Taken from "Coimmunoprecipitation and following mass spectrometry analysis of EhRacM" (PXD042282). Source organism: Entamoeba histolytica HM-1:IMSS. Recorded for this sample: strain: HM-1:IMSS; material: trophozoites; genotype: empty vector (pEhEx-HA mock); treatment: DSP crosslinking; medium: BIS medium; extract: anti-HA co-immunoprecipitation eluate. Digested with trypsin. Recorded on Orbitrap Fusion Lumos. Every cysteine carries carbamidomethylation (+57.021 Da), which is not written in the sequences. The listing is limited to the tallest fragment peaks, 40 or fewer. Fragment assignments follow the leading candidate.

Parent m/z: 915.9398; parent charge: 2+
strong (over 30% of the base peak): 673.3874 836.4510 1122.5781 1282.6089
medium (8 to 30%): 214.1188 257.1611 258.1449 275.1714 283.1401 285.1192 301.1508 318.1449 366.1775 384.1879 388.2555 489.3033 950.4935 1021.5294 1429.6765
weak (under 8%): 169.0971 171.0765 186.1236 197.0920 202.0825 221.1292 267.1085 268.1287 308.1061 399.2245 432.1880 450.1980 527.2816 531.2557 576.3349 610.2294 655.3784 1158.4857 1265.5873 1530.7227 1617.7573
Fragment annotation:
  275.17 y2
  388.26 y3
  489.30 y4
  576.33 y5
  673.39 y6
  836.45 y7
  950.49 y8
  1021.53 y9
  1122.58 y10
  1282.61 y11
  1429.68 y12
  1530.72 y13
  1617.76 y14
  214.12 b2
  301.15 b3
  1158.49 b10
  257.16 y2-H2O
  258.14 y2-NH3
  655.38 y6-H2O
  1265.59 y11-NH3
  197.09 b2-NH3
  283.14 b3-H2O
  384.19 b4-H2O
  531.26 b5-H2O
  186.12 a2
  202.08 internal-NS
  308.11 internal-FC
  399.22 internal-PSTI
  450.20 internal-NSTF
  527.28 internal-PSTIQ
ID: VNSTFCTANYPSTIQK - near certain
Calculated monoisotopic mass: 1829.8618 Da
Cleavages seen: 13 of 15
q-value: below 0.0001
Source protein: Uncharacterized protein (EHI_135090, C4M0Z5)
Measured neutral mass: 1829.865 Da